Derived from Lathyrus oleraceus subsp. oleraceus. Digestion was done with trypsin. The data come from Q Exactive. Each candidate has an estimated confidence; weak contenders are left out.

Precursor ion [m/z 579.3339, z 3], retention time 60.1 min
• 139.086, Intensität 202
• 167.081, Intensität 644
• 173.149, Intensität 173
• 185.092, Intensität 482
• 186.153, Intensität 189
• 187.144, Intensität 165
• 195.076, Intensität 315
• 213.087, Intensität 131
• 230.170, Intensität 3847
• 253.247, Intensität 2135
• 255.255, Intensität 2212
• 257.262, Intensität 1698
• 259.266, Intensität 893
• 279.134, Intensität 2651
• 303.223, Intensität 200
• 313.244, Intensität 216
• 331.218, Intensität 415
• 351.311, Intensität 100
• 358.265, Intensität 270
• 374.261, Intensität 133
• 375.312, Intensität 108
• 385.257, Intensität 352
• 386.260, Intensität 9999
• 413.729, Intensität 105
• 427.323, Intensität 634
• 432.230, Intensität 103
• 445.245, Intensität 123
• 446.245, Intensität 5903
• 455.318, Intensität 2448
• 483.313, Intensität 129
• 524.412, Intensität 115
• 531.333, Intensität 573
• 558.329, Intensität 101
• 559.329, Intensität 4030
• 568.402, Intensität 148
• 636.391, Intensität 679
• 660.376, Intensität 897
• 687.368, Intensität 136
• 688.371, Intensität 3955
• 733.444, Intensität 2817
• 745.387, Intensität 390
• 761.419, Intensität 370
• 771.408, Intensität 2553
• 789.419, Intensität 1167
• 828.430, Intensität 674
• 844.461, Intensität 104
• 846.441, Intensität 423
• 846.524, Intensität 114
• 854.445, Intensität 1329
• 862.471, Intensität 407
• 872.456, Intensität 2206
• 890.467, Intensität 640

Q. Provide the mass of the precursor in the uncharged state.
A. Neutral mass: 1734.980 Da; formula: (m/z − 1.00728) × 3.

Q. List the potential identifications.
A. (+229.16)-TDLETTLPK(+229.16)PY [0.99]

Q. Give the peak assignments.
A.
b2	446.25
b3	559.33
b4	688.37
intact tag	230.17
y4	733.44
y2	279.13
b5-H2O	771.41
int(PK(+229.16))	455.32
b6-H2O	872.46
b5	789.42
a4	660.38
y3	636.39
b6	890.47
int(PK(+229.16)-CO)	427.32
a3	531.33
b1	331.22
a6	862.47
a5	761.42
a1	303.22
int(LPK(+229.16))	568.40
y5	846.52

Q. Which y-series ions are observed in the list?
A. y2, y3, y4 and y5.

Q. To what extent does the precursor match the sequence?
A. Calculated m/z 579.3343 implies an error of -0.6 ppm.

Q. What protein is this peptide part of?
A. Peroxygenase (KIW84_063752, A0A9D4W9R0, Pisum sativum), residues 27 to 37.

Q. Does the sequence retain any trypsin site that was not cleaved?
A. No.